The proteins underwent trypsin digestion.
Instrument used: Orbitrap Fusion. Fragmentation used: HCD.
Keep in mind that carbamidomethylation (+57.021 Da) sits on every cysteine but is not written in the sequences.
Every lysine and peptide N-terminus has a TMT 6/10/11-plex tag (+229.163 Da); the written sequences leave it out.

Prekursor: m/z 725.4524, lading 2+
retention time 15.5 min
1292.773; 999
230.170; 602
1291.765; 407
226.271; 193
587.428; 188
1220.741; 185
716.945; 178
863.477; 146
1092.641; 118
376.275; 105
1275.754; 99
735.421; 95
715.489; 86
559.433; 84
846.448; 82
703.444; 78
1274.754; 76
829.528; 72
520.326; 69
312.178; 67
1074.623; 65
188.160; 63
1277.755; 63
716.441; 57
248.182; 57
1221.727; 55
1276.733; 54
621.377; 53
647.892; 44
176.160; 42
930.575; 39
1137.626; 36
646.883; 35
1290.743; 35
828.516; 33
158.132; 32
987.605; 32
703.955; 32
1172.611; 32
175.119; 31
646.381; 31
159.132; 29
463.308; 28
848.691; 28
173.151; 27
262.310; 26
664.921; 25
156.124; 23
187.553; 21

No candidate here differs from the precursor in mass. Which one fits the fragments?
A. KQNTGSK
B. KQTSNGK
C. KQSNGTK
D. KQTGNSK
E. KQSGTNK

Answer: A
Looking at matched b and y ions, we get 12 for A, 6 for B, 6 for C, 8 for D and 6 for E.

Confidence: 99%
Matched peaks:
y1: 376.275
y2: 463.308
y3: 520.326
y4: 621.377
y5: 735.421
y6: 863.477
b1: 587.428
b2: 715.489
b3: 829.528
b4: 930.575
b5: 987.605
b6: 1074.623
y6-NH3: 846.448
a1: 559.433
precursor-H2O^2: 716.441
precursor-NH3^2: 716.945
intact tag: 230.170